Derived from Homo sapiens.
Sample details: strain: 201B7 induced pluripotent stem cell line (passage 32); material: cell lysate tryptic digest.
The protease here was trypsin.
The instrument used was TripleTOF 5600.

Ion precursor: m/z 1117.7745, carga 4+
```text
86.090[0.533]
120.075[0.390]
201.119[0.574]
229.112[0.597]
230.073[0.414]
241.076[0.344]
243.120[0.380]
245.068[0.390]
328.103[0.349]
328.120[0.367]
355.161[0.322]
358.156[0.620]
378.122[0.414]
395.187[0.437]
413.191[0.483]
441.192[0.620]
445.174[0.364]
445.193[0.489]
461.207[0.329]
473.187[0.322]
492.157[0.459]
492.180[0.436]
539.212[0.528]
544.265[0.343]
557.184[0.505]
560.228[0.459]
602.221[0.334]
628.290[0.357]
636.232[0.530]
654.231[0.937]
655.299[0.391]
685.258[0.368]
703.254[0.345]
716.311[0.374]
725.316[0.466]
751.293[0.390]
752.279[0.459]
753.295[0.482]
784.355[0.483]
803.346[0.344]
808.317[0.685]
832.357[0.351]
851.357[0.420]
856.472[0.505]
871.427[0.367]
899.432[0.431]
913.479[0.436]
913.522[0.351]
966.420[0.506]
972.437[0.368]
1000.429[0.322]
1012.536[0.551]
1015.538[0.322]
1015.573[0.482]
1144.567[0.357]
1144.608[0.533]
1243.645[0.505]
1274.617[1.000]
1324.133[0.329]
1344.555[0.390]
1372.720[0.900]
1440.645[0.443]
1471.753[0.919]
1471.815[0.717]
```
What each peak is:
1274.617: y21++
654.231: PPDNDD internal
1471.753: y12
1372.720: y11
358.156: LED internal
441.192: b4-H2O
1144.608: y9
1243.645: y10
899.432: y15-NH3++
378.122: DFD internal
685.258: b6-H2O
972.437: b9
328.120: b3-H2O
241.076: b2-H2O
1324.133: y22++
1015.538: y8
Candidates, best first:
1) EESLEDVLGPPPDNDDVVNDFDIEDEVVEVENREENLLK: about even, 60%